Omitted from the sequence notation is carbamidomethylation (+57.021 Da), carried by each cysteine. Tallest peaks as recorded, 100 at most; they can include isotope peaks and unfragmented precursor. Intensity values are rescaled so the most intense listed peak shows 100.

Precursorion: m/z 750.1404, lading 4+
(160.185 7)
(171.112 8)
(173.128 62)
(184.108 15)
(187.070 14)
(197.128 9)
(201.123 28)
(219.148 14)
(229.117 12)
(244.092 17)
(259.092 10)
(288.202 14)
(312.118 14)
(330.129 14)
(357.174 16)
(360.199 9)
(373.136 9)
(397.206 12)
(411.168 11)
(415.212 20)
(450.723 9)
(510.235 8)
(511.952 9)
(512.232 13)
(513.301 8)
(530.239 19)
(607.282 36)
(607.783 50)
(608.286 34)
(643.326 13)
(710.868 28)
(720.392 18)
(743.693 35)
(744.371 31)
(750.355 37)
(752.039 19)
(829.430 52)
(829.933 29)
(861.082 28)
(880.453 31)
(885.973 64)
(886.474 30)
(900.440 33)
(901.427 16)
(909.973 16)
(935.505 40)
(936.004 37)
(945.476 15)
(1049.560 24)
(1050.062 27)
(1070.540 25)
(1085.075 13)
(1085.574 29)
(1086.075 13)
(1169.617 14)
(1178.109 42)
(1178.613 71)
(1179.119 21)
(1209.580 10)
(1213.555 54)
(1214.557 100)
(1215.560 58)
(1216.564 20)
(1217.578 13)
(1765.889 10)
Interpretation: TVEEAIGEADIVITATGNKDIITLDHMK
Match confidence: very likely, 90%
Theoretical neutral mass: 2996.5376 Da
Error: -1.7 ppm
Share of listed intensity explained: 47%
Cleavages seen: 12 of 27
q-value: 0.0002
Protein match: Adenosylhomocysteinase (ahcY, A4ZHR8)
Observed mass: 2996.532 Da
Peak labels: a2 at 173.128, b2 at 201.123, int(EEA-H2O) at 312.118, int(EEA) at 330.129, int(GEAD) at 373.136, y3 at 415.212, b5-H2O at 512.232, b5 at 530.239, b6 at 643.326, y6 at 744.371, y15++ at 829.430, y15++ isotope at 829.933, y16++ at 885.973, y16++ isotope at 886.474, b9 at 900.440, y17++ at 935.505, y17++ isotope at 936.004, y19++ at 1049.560, y19++ isotope at 1050.062, y20++ at 1085.075, y9 at 1085.574, b23-NH3++ at 1169.617, b23++ at 1178.109, b23++ isotope at 1178.613, b23++ 2nd isotope at 1179.119, b12-H2O at 1209.580

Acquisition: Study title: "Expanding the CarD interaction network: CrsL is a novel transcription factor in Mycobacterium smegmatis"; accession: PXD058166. Species: Mycolicibacterium smegmatis. Experimental condition: material: cells; genotype: CarD-FLAG; treatment: anhydrotetracycline induction; dose: 1 ng/mL anhydrotetracycline; time: exponential phase (6 h); medium: Middlebrook 7H9 with 0.2% glycerol and 0.05% Tween 80; extract: anti-FLAG immunoprecipitation eluate. The digestion used trypsin. Which instrument and fragmentation? Orbitrap Fusion Lumos and HCD.